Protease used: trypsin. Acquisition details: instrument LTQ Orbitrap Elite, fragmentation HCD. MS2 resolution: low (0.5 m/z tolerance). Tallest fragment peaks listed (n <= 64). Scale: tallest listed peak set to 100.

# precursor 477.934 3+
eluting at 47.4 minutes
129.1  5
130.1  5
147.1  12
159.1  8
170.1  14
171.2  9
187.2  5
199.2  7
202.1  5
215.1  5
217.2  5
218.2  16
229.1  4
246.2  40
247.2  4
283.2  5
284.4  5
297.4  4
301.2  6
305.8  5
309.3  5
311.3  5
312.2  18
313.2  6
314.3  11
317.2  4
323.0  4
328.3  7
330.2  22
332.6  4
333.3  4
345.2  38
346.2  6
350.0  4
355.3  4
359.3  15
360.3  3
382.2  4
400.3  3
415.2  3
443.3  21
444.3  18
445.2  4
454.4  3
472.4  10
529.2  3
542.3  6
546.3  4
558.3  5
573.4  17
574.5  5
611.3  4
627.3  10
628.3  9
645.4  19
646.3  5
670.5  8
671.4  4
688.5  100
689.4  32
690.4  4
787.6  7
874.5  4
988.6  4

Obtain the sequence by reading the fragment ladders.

The precursor ion (m/z 477.934, charge 3+) has a neutral mass of 1430.780 Da.

y fragments, read from the C-terminus, starting with one water and one proton (19.018):
y1 147.1: +128.1 = K/Q
y2 246.2: +99.1 = V
y3 359.3: +113.1 = L/I
y4 472.4: +113.1 = L/I
y5 573.4: +101.0 = T
y6 688.5: +115.1 = D
y7 787.6: +99.1 = V
y8 874.5: +86.9 = S
y9 988.6: +114.1 = N
What is left from the last y ion to MH+: 443.2 = a gap, not read here

b series, read from the N-terminus, beginning at a proton (1.007):
b 345.2: +344.2 = a gap, not read here
b 558.3: +213.1 = maybe G + R, or N + V; order not shown
b 645.4: +87.1 = S

Between the cleavages of b 345.2 and y 988.6, by the precursor mass: 99.0 = V

Combined: [gap 344.2]VNSVDTLLV(K/Q). These steps give only the mass of each gap. Mass does not tell L from I, so L stands for either.

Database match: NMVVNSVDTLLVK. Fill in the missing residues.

The gap of 344.2 is NMV, calculated 344.152.
The whole peptide comes to 1430.780 Da, against 1430.780 measured.

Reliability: 99%
Marked peaks:
- y1-H2O, 129.1
- y1, 147.1
- a2, 218.2
- y2, 246.2
- b6-H2O++, 314.3
- a3, 317.2
- b3, 345.2
- y3, 359.3
- y3 M+1, 360.3
- y4-H2O, 454.4
- y4, 472.4
- b5, 558.3
- y5, 573.4
- y5 M+1, 574.5
- b6-H2O, 627.3
- b6, 645.4
- b6 M+1, 646.3
- y6-H2O, 670.5
- y6, 688.5
- y6 M+1, 689.4
- y7, 787.6
- y8, 874.5
- y9, 988.6